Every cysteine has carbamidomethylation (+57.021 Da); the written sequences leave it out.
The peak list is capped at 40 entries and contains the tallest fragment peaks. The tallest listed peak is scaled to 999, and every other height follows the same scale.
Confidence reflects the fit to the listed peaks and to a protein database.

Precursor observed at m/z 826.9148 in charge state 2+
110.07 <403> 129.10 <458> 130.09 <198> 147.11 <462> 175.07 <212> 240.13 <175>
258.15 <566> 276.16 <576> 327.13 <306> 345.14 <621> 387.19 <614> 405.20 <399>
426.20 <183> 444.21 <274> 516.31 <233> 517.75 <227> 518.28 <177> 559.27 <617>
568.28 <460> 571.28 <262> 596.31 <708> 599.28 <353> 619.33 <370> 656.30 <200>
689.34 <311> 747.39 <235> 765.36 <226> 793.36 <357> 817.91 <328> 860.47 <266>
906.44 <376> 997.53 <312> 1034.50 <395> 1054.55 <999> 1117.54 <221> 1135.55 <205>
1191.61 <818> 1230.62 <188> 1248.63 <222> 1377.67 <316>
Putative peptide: SSSTVHGHLQTIEEK [secure]
PTMs: none
Monoisotopic mass: 1651.8166 Da
Mass error: -0.9 ppm
Cleavages seen: 11 of 14
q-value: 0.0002
Neutral mass: 1651.815 Da
Peak annotations: y(9) = 1054.55, y(10) = 1191.61, y(10)++ = 596.31, b(4)-H2O = 345.14, b(11)-H2O++ = 559.27, y(3)-H2O = 387.19, y(2) = 276.16, y(2)-H2O = 258.15, y(1) = 147.11, b(11)++ = 568.28, y(1)-H2O = 129.10, H immonium = 110.07, y(3) = 405.20, b(10) = 1034.50, b(9) = 906.44, y(5) = 619.33, b(8) = 793.36, b(6) = 599.28, p-H2O++ = 817.91, b(13) = 1377.67, y(8) = 997.53, b(13)++ = 689.34, b(5)-H2O = 444.21, y(7) = 860.47, a(6) = 571.28, y(6) = 747.39, b(10)++ = 517.75, a(8) = 765.36, b(12) = 1248.63, b(11)-H2O = 1117.54, b(2) = 175.07, b(11) = 1135.55, b(7) = 656.30, y(1)-NH3 = 130.09, b(12)-H2O = 1230.62, y(4) = 518.28

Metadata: Proteins were subjected to digestion with trypsin. Spectra were recorded on Orbitrap Exploris 480 using HCD fragmentation.